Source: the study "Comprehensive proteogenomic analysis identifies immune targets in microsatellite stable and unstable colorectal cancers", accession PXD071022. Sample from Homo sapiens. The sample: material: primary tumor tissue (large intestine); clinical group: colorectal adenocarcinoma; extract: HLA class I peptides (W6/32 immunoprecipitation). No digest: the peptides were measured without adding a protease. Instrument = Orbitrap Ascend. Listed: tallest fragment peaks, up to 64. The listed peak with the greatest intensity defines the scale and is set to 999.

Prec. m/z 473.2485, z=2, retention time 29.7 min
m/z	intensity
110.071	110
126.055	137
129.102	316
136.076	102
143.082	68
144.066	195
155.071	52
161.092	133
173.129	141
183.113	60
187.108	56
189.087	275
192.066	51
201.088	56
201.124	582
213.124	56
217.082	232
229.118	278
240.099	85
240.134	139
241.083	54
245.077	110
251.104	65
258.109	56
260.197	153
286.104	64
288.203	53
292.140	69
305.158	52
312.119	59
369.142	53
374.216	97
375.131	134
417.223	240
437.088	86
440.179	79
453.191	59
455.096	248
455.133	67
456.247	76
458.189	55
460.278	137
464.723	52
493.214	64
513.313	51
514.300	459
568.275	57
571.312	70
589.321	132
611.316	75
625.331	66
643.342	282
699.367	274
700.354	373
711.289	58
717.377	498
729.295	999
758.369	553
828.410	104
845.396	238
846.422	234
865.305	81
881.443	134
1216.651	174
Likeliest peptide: VEQEAEKL
Estimated confidence: secure
Elemental formula: C40H68N10O16 | Intensity explained: 28% | Species: Homo sapiens | Neutral mass: 944.482 Da | Residues the ladder does not order: A5-E6, K7-L8
Peak labels: {"a2": 201.124, "y6": 717.377, "y6-NH3": 700.354, "b2": 229.118, "y6-H2O": 699.367, "y7": 846.422, "y2": 260.197, "y4": 460.278, "y5": 589.321, "y7-H2O": 828.410, "y5-H2O": 571.312, "int EQEA": 458.189}